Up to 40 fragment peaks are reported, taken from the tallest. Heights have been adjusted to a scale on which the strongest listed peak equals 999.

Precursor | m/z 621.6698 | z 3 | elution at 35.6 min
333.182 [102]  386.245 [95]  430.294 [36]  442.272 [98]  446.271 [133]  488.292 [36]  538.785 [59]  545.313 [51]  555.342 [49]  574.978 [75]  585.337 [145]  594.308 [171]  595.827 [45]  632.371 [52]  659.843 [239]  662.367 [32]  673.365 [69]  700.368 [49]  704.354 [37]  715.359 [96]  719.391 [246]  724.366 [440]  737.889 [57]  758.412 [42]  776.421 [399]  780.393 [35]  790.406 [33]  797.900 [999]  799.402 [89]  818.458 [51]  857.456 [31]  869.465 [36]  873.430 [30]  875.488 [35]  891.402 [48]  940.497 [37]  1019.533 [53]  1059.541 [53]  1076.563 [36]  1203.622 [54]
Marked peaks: {"776.421": "y(7)", "719.391": "y(6)", "446.271": "y(3)", "333.182": "y(2)", "442.272": "b(4)", "538.785": "y(10)^2", "1059.541": "y(10)-NH3", "632.371": "y(5)", "555.342": "b(5)", "758.412": "y(7)-H2O", "1076.563": "y(10)", "875.488": "y(8)", "857.456": "b(8)-NH3"}
Best candidate: NTLLIMTSNVGSSVIE[Carbamidomethyl]K [about even]; else NTLLIMTSNVGSSVIEK[Carbamidomethyl] [less likely]
Same sequence; the site is what is uncertain.

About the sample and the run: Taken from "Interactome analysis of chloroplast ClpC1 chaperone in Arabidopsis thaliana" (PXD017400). The analysed material came from Arabidopsis thaliana. Strep-Tactin XT affinity purification, SDS-PAGE, 6 gel slices per lane, in-gel trypsin digestion, nanoLC C18 100 min gradient, Q Exactive data-dependent MS/MS. Sample conditions: material: rosette leaf, StrepTactin affinity eluate. Peptides were generated by digestion with trypsin. Measurements were performed with Q Exactive as the instrument.